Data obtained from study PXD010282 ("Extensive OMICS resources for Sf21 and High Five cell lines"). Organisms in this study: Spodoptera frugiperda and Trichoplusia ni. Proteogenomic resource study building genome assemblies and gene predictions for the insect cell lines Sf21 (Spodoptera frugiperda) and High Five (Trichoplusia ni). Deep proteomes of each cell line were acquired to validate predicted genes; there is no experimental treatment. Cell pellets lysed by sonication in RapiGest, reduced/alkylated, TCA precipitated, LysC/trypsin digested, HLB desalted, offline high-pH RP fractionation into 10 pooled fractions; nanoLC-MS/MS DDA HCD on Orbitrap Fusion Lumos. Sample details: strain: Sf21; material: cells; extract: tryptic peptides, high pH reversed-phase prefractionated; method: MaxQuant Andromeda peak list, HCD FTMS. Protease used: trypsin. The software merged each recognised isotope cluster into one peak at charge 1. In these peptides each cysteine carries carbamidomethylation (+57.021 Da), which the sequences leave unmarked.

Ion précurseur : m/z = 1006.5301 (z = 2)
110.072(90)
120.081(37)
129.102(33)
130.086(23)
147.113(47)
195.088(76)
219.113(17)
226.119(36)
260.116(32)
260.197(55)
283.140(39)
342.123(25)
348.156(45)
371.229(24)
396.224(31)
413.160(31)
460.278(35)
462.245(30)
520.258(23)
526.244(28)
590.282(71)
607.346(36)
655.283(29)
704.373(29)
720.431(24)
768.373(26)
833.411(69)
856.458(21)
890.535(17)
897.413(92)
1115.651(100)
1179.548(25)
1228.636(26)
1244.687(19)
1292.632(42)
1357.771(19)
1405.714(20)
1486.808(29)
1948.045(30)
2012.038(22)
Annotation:
147.113 → y1 +K
260.197 → y2 +I
460.278 → y4 +AE
607.346 → y5 +F
720.431 → y6 +L
890.535 → y8 +GL
1115.651 → y10 +PQ
1244.687 → y11 +E
1357.771 → y12 +L
1486.808 → y13 +E
195.088 → b2 +HG
342.123 → b3 +M[Oxidation]
413.160 → b4 +A
526.244 → b5 +L
655.283 → b6 +E
768.373 → b7 +L
897.413 → b8 +E
1179.548 → b11 +PQG
590.282 → b11++
1292.632 → b12 +L
1405.714 → b13 +L
129.102 → y1-H2O
130.086 → y1-NH3
371.229 → y3-H2O
462.245 → b5-CH4SO
704.373 → b7-CH4SO
833.411 → b8-CH4SO
1228.636 → b12-CH4SO
219.113 → int(FA)
226.119 → int(PQ)
283.140 → int(PQG)
348.156 → int(FAE)
396.224 → int(PQGL)
110.072 → imm. H
120.081 → imm. F
Possible identities:
1. HGM[Oxidation]ALELEPQGLLFAEIK	0.99
Mods: oxidation on M3; Monoisotopic mass: 2011.0448 Da; Precursor error: +0.4 ppm; Matched intensity: 91%; Bonds covered: 14 of 17; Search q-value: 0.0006; Observed mass: 2011.046 Da